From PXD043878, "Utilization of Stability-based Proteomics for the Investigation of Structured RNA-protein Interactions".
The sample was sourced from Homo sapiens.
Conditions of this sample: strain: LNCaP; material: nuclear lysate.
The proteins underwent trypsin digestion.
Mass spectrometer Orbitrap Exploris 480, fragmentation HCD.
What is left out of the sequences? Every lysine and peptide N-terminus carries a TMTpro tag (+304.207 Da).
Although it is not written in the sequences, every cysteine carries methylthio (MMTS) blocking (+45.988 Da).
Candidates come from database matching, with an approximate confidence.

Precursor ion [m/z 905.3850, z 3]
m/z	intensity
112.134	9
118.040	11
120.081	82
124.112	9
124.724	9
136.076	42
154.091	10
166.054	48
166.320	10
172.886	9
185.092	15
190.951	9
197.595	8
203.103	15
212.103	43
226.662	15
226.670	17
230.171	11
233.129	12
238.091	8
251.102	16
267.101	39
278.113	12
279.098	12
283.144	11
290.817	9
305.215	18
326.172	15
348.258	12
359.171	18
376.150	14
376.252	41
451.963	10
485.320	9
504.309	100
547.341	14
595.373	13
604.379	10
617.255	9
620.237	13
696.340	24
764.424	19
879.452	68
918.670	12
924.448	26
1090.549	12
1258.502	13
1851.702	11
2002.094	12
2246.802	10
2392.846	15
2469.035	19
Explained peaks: y1 166.054, y2 267.101, b1 376.252, b2 504.309, b4 764.424, b5 879.452, b7 1090.549, y2-CH4SO 203.103, a1 348.258, internal PN 212.103, internal YD-CO 251.102, internal YGG 278.113, internal YD 279.098, internal PNF 359.171, internal PYD 376.150, F immonium 120.081, Y immonium 136.076, intact tag 305.215
Candidate sequences:
- AQPYDPNFYDETYDYGGFTM[+15.9949] 90%
Modified residues: oxidation on M20; Molecular formula: C118[13C]7H165N23[15N]2O41S; Monoisotopic mass: 2713.1491 Da; Source protein: Heterogeneous nuclear ribonucleoprotein K (HNRNPK, P61978); Residues: 222-241; Measured neutral mass: 2713.133 Da; Termini: one end was not made by the enzyme